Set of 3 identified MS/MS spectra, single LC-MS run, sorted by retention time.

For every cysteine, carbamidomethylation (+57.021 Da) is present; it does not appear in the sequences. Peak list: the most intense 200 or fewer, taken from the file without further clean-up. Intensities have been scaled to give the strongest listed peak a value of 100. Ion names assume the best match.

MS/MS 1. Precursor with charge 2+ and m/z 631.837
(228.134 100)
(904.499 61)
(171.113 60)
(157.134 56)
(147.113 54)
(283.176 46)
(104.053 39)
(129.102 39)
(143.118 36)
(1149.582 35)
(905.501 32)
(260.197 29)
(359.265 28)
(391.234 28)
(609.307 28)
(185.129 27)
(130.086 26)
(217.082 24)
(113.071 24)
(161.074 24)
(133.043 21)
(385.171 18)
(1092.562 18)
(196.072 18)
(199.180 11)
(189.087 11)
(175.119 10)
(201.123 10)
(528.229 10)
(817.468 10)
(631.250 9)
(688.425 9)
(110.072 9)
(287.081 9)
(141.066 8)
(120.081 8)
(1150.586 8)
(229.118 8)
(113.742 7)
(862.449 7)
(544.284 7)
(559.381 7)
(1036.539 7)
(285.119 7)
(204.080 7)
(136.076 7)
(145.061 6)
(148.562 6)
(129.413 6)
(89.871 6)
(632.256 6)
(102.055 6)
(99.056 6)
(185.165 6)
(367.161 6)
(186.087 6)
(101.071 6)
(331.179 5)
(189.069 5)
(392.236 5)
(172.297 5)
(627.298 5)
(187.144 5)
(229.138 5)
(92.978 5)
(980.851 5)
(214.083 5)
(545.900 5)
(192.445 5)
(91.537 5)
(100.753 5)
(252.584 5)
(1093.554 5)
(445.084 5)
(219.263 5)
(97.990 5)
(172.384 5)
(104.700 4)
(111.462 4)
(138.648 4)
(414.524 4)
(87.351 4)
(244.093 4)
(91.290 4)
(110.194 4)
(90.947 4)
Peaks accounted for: y(1) at 147.113; y(2) at 260.197; y(3) at 359.265; y(5) at 559.381; y(6) at 688.425; y(7) at 817.468; y(8) at 904.499; y(10) at 1092.562; y(11) at 1149.582; b(2) at 171.113; b(3) at 228.134; y(1)-H2O at 129.102; y(1)-NH3 at 130.086; a(2) at 143.118; int GM-CO at 161.074; int GM at 189.069; int SE-CO at 189.087; int TV at 201.123; int SE at 217.082; Imm-E at 102.055; Imm-M at 104.053; b(3)+i at 229.138; y(8)+i at 905.501; y(11)+i at 1150.586
Sequence: LGGMSEETVVLK (99%)
Modified residues: none | Elemental formula: C54H95N13O19S | Order taken from the database: T8-V9

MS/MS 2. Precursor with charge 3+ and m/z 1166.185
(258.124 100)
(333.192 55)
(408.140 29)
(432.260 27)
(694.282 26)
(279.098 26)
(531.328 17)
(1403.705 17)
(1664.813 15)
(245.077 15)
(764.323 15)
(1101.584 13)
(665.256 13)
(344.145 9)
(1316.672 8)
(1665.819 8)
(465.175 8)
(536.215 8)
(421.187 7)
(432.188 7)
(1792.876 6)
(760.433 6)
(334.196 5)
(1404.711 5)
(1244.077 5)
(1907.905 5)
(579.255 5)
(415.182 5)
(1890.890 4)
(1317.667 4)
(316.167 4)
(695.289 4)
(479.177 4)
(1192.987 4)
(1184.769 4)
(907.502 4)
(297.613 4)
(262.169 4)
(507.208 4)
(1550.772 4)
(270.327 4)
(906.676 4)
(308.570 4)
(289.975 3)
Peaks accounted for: y(2) at 333.192; y(3) at 432.260; y(4) at 531.328; y(6) at 760.433; y(7) at 907.502; y(9) at 1101.584; y(12) at 1316.672; y(13) at 1403.705; y(14) at 1550.772; y(16) at 1664.813; y(17) at 1792.876; y(18) at 1907.905; b(2) at 258.124; b(3) at 421.187; b(4) at 536.215; b(5) at 665.256; b(6) at 764.323; y(2)-NH3 at 316.167; y(18)-NH3 at 1890.890; int DE at 245.077; int YD at 279.098; int DEV at 344.145; int YDE at 408.140; int PGYN at 432.188; int WYD at 465.175; int YDEV at 507.208; int PGYNF at 579.255; int PGYNFD at 694.282; y(2)+i at 334.196; int PGYNFD+i at 695.289; y(12)+i at 1317.667; y(13)+i at 1404.711; y(16)+i at 1665.819
Sequence: AWYDEVCSPGYNFDQGGFSGGTGHFTQVVWK (99%)
Modified residues: only the fixed ones | Elemental formula: C160H214N40O48S | Order taken from the database: A1-W2, C7-F13, G20-T22, G23-H24, T26-Q27, W30-K31

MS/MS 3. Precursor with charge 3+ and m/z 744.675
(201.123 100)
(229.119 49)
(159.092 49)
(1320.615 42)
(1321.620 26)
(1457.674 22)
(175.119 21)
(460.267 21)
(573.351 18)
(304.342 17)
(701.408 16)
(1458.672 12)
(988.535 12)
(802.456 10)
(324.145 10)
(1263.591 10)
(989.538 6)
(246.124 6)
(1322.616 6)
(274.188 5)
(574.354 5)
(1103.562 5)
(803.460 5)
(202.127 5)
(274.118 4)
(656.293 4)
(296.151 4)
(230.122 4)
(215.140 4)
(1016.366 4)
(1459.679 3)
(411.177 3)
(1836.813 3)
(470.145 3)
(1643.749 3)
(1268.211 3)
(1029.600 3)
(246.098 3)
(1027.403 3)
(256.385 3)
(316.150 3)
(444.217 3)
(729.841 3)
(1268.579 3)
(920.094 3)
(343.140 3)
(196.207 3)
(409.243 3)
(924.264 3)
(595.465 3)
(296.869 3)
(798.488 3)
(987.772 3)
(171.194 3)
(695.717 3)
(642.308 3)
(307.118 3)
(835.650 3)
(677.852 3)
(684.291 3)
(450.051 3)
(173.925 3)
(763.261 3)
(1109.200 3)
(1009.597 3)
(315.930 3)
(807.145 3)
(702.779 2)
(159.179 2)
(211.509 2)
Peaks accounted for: y(1) at 175.119; y(2) at 274.188; y(3) at 460.267; y(4) at 573.351; y(5) at 701.408; y(6) at 802.456; y(7) at 988.535; y(8) at 1103.562; y(9) at 1263.591; y(10) at 1320.615; y(11) at 1457.674; y(12) at 1643.749; b(2) at 229.119; b(3) at 316.150; a(2) at 201.123; int SW-CO at 246.124; int SW at 274.118; int WH-CO at 296.151; int WH at 324.145; int SWH at 411.177; int HGCD at 470.145; Imm-W at 159.092; a(2)+i at 202.127; b(2)+i at 230.122; y(4)+i at 574.354; y(6)+i at 803.460; y(7)+i at 989.538; y(10)+i at 1321.620; y(10)+2i at 1322.616; y(11)+i at 1458.672; y(11)+2i at 1459.679
Sequence: VESWSWHGCDWTQLWVR (99%)
Modified residues: only the fixed ones | Elemental formula: C103H138N28O27S | Order taken from the database: V1-E2, W4-S5

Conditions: Enzyme: trypsin. Which instrument? Q Exactive.